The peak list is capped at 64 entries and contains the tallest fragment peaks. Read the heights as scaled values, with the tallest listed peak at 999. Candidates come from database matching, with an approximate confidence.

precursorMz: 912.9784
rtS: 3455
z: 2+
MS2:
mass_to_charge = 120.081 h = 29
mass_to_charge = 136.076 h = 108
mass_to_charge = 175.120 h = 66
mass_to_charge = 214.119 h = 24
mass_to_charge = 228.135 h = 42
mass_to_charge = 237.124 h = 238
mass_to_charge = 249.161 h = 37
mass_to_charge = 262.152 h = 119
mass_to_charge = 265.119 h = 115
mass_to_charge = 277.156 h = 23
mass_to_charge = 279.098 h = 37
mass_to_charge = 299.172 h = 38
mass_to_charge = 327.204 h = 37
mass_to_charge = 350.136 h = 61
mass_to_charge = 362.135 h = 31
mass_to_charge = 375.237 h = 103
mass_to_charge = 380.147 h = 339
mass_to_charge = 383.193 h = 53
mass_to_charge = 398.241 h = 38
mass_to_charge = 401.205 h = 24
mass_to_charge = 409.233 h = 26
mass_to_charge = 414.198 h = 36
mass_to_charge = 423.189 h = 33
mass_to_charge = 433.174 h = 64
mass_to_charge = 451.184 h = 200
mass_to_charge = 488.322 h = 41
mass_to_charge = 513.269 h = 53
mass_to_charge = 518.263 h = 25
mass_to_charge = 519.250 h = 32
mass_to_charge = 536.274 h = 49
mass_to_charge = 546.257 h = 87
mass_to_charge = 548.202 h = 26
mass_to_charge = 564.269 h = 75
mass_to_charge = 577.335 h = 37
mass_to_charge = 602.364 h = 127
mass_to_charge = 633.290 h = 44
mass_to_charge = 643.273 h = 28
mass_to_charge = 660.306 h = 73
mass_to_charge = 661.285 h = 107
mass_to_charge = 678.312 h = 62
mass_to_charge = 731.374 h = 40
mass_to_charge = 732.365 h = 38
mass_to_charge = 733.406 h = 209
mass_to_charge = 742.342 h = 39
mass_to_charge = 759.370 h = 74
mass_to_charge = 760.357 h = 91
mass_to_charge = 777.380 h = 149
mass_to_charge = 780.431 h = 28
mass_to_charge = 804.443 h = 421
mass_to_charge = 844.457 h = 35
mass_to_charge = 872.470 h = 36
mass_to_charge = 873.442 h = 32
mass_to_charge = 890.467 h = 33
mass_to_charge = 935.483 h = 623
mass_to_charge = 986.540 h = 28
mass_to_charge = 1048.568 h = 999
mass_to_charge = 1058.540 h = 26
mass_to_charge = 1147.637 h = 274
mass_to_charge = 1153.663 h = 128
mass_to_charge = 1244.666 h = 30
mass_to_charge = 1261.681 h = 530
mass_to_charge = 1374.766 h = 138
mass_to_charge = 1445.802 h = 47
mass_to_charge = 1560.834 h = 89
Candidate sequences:
1. TYDALNVLMAMNIISR (prob. 99%)
Modified residues: none
Formula: C79H133N21O24S2
Calculated monoisotopic mass: 1823.9274 Da
Error: +8.1 ppm
From protein: Transcription factor Dp family member 3 (TFDP3, Q5H9I0)
Location: 164-179
Species: Homo sapiens
Order not fixed by the main ion series: T1-Y2
Fragment annotation:
mz,ion
175.12,y1
262.15,y2
375.24,y3
488.32,y4
602.36,y5
733.41,y6
804.44,y7
935.48,y8
1048.57,y9
1147.64,y10
1261.68,y11
1374.77,y12
1445.80,y13
1560.83,y14
265.12,b2
380.15,b3
451.18,b4
564.27,b5
678.31,b6
777.38,b7
890.47,b8
362.14,b3-H2O
433.17,b4-H2O
546.26,b5-H2O
660.31,b6-H2O
661.29,b6-NH3
759.37,b7-H2O
760.36,b7-NH3
873.44,b8-NH3
237.12,a2
423.19,a4
536.27,a5
214.12,internal-NV
228.14,internal-LN
279.10,internal-YD
299.17,internal-ALN
327.20,internal-LNV
350.14,internal-YDA
398.24,internal-ALNV
414.20,internal-DALN
136.08,imm Y

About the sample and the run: Source species: Homo sapiens. Proteins were cut into peptides with trypsin. Fragmentation technique: HCD.